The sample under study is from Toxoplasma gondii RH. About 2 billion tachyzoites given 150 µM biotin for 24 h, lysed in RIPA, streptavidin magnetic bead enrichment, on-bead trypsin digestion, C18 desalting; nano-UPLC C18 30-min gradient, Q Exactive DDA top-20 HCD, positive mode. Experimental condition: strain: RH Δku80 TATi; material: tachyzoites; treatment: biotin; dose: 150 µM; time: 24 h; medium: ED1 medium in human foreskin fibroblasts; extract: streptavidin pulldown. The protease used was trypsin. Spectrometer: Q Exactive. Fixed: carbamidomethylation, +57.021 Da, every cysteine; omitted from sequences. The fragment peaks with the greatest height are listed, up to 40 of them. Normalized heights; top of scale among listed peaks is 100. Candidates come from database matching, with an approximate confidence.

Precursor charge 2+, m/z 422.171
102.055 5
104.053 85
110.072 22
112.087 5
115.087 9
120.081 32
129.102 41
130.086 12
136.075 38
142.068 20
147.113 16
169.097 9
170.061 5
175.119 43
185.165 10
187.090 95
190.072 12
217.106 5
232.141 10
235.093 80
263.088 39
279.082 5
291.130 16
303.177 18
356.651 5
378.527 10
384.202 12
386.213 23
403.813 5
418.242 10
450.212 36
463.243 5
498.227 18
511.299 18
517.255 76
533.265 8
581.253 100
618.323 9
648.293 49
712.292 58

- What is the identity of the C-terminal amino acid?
  R (arginine).

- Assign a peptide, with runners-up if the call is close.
  MMMM[Oxidation]AGR - 98%

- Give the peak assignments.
  581.253 is y5, 104.053 is imm M, 235.093 is a2, 517.255 is y5-CH4SO, 712.292 is y6, 648.293 is y6-CH4SO, 175.119 is y1, 263.088 is b2, 450.212 is y4, 386.213 is y4-CH4SO, 303.177 is y3, 291.130 is y5++, 232.141 is y2, 356.651 is y6++, 112.087 is imm R-NH3, 279.082 is MM[Oxidation] internal

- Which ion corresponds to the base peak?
  The ion y5 gives the peak at m/z 581.253; it corresponds to the last 5 residues (MMAGR), charge 1+.

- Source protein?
  ADP/ATP translocase (BN1205_001930, B9PRA8), residues 255 to 261.

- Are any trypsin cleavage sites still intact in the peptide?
  Missed sites: 0.

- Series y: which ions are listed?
  y1, y2, y3, y4, y5 and y6.